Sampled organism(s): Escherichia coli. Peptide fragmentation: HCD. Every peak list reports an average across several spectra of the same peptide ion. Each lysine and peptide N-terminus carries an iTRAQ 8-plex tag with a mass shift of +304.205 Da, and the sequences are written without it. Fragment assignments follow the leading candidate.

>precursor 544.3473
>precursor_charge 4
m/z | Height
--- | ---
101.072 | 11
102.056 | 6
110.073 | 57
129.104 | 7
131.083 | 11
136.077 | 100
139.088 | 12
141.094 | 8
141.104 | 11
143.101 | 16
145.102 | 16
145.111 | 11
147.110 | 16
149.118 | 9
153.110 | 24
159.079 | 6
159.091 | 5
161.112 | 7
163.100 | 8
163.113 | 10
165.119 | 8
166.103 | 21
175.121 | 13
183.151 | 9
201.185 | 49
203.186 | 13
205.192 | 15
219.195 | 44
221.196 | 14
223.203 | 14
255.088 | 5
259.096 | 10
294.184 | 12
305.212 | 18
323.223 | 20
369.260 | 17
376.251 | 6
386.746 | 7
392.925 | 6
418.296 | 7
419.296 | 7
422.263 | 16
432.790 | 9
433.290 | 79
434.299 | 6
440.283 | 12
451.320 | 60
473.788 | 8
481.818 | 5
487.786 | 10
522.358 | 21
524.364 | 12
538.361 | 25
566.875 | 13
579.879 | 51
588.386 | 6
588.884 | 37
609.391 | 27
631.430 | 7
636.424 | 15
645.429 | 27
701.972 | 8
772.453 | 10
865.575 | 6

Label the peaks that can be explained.
y1 +K = 451.320; y2 +A = 522.358; y3 +S = 609.391; y4 +Y = 772.453; b1(2+) +K = 369.260; b2 +Q = 865.575; b2(2+) = 433.290; b3(2+) +P = 481.818; b4(2+) +L = 538.361; b5(2+) +T = 588.884; b6(2+) +L = 645.429; b7(2+) +L = 701.972; b5-H2O(2+) = 579.879; b6-H2O(2+) = 636.424; SA-CO internal = 131.083; SA internal = 159.079; Imm-Q = 101.072; Imm-Y = 136.077; tag ion = 305.212

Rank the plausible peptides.
1. KQPLTLLYSAK (prob. 0.99)

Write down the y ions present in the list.
y1, y2, y3 and y4.